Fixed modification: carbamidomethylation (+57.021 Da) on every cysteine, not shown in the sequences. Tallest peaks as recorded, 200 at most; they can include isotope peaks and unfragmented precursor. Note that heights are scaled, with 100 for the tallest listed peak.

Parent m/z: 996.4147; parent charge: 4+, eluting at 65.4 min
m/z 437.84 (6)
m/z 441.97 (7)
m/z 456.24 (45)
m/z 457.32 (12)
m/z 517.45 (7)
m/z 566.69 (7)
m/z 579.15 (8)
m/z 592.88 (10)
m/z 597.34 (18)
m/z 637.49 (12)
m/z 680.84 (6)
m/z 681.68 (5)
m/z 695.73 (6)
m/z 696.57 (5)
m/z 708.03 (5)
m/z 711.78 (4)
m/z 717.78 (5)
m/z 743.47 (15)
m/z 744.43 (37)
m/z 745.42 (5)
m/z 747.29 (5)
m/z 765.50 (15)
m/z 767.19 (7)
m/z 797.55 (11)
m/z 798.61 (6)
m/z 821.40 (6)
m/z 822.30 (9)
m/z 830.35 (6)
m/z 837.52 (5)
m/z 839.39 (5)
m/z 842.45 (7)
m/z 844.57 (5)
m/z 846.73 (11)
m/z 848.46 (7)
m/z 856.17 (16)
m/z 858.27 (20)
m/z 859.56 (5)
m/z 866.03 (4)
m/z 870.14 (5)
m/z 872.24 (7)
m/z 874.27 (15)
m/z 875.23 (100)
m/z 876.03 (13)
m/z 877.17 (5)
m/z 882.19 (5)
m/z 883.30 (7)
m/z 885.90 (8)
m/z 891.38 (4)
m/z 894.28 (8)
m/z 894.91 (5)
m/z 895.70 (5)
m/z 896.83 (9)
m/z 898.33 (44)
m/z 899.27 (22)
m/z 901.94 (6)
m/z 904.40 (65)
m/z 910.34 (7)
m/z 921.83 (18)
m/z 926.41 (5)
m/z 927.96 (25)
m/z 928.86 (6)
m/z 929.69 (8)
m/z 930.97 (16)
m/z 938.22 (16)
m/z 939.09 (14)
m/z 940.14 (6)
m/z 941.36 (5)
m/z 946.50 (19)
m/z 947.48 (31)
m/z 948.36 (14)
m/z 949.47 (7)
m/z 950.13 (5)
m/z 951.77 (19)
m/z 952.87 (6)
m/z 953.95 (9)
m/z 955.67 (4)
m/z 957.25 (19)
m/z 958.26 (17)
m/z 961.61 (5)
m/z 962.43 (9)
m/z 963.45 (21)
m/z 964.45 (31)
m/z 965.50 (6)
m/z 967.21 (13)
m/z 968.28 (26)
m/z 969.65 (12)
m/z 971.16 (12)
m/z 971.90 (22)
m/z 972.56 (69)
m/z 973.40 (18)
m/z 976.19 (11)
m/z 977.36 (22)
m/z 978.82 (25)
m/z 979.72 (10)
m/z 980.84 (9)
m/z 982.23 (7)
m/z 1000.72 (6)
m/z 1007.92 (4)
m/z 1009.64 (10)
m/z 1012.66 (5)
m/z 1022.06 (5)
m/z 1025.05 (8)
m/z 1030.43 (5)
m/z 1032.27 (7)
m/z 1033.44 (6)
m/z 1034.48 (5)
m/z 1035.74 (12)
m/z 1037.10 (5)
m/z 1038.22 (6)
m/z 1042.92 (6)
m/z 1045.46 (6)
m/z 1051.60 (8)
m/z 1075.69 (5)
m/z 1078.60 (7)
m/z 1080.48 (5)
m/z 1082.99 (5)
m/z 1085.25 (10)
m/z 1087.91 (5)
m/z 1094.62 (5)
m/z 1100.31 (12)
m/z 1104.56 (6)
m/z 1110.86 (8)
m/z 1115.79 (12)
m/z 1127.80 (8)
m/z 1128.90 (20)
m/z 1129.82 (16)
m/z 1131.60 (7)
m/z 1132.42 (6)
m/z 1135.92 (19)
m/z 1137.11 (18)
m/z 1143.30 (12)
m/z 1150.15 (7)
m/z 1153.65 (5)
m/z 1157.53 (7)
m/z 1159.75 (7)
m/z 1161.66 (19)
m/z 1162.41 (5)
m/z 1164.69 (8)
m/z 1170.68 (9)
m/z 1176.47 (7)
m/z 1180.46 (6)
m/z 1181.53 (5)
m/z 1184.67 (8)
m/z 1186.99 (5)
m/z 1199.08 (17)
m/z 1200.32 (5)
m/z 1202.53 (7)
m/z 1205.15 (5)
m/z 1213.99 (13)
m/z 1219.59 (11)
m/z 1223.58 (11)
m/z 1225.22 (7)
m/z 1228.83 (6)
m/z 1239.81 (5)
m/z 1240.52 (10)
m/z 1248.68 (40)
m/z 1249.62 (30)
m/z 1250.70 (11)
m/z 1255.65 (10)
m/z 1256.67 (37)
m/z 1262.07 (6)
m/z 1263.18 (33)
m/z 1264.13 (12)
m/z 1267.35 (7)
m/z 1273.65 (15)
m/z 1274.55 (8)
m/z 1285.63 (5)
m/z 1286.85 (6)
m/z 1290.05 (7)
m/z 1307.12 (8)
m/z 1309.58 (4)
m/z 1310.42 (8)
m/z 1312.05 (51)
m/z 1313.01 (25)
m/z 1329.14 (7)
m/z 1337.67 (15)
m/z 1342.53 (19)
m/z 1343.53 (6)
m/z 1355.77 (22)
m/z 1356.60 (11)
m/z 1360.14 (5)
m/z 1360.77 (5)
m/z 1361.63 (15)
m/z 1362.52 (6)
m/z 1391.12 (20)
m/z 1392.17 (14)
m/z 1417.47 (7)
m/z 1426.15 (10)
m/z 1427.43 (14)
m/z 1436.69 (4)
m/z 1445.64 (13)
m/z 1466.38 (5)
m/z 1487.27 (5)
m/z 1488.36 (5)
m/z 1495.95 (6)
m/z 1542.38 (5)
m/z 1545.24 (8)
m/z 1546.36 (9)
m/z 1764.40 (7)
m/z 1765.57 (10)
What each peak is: 456.24 (y4), 797.55 (y7 +PED), 964.45 (y8 +S(ph)), 1115.79 (y19²⁺), 1199.08 (y20²⁺ +S(ph)), 1312.05 (y22²⁺ +PE), 875.23 (y22³⁺), 1355.77 (y23²⁺ +S), 904.40 (y23³⁺), 1391.12 (y24²⁺ +A), 927.96 (y24³⁺), 743.47 (b6), 858.27 (b7 +D), 1131.60 (b10 +VSS), 1202.53 (b11 +A), 1273.65 (b12 +A), 1360.77 (b13 +S), 1170.68 (b21²⁺), 1248.68 (b22²⁺ +R), 1361.63 (b24²⁺ +PE), 1161.66 (b21-H2O²⁺), 744.43 (y13²⁺ or y19³⁺), 1263.18 (y22-H3PO4²⁺ or y21²⁺), 1342.53 (b13-H2O or y24-H3PO4²⁺), 457.32 (y4+i), 798.61 (y7+i), 965.50 (y8+i), 1274.55 (b12+i)
Top hit: VVETQWDVSSAASPES(ph)PEECARPEEPAS(ph)PEDPPSR
Conf.: probable
Modifications: phosphorylation on S16 and phosphorylation on S28 | Molecular formula: C160H246N44O69P2S | Calculated mass: 3981.6289 Da | Error: +0.2 ppm | Intensity explained: 28% | Bond coverage: 14 of 34 | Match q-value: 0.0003 | From protein: Kelch repeat and BTB domain-containing protein 11 (Kbtbd11, Q8BNW9) | Protein positions: 80-114 | Precursor neutral mass: 3981.630 Da | Residues whose order the peaks leave open: V1-W6, V8-S10, P14-E15, P17-A21, P23-E24, E25-A27, P29-D31, P32-R35

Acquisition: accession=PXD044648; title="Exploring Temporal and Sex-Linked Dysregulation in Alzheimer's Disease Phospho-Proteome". Organism of origin: Mus musculus. Conditions of this sample: material: hippocampus; time: 9 months of age; extract: TiO2-enriched phosphopeptides. Protein digestion was performed with trypsin. Acquired on LTQ Orbitrap Elite with CID. Low-resolution MS/MS; allow 0.5 m/z on fragment masses.